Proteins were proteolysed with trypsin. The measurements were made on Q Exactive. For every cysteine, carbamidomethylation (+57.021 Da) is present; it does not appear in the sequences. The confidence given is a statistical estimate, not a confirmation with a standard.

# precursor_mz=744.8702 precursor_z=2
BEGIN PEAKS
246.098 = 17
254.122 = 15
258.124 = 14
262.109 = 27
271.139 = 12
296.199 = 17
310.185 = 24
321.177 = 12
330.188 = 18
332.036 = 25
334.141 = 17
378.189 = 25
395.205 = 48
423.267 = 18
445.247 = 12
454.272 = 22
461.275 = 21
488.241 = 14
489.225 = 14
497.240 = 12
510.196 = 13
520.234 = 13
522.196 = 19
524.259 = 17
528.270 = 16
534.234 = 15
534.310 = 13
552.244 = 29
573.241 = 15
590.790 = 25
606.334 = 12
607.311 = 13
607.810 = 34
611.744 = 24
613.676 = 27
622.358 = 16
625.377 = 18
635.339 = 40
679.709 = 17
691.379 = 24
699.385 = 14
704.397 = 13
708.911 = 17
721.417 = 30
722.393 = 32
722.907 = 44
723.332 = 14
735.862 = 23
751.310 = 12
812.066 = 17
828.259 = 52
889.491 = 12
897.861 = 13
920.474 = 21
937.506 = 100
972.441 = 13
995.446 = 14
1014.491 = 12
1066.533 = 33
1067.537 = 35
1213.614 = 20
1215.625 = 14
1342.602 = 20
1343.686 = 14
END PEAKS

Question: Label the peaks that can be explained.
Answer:
258.124 b3-H2O+
423.267 y3+
534.234 b5-H2O+
552.244 b5+
607.311 y10++
622.358 y5+
704.397 y6-NH3+
721.417 y6+
735.862 parent-H2O++
920.474 y8-NH3+
937.506 y8+
995.446 b9+
1066.533 y9+
1067.537 y9+ isotope
1213.614 y10+

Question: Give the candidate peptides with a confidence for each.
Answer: FGAFEN[Deamidated]TVQAIYK
ID confidence: 0.85
Also possible: another sequence or form (prob. 0.15)

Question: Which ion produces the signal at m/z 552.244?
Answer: The peak at m/z 552.244 is b5+: the first 5 residues (FGAFE), charge 1+.

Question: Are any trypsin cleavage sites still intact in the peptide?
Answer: There are none.

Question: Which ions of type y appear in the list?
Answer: y3, y5, y6, y8, y9 and y10.